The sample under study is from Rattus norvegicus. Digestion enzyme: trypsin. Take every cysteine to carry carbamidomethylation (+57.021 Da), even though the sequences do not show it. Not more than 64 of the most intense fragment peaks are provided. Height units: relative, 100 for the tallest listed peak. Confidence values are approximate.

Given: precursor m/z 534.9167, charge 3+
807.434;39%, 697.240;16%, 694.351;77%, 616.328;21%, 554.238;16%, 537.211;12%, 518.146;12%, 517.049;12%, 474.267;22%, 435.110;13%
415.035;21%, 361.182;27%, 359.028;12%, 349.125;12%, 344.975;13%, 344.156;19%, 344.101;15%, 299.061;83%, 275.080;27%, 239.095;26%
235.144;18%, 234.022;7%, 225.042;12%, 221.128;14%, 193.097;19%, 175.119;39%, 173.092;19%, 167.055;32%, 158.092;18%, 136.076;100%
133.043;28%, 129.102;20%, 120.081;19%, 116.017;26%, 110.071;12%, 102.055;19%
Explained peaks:
175.12	y1 +R
361.18	y3 +GE
474.27	y4 +I
694.35	y6 +GY
807.43	y7 +I
537.21	b4
697.24	b5 +C
158.09	y1-NH3
344.16	y3-NH3
235.14	a2
275.08	internal-CN
435.11	internal-CNC
102.06	immonium E
133.04	immonium C(cam)
136.08	immonium Y
Best candidate: YVCNCVIGYIGER
Probability: 99%
Mods: only the fixed ones | Molecular formula: C69H107N19O21S2 | Mass error: -3.0 ppm | Share of listed intensity explained: 53% | Cleavages seen: 7 of 12 | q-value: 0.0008 | Protein: Pro-epidermal growth factor (Egf, P07522) | Position in protein: 1002-1014 | Precursor neutral mass: 1601.728 Da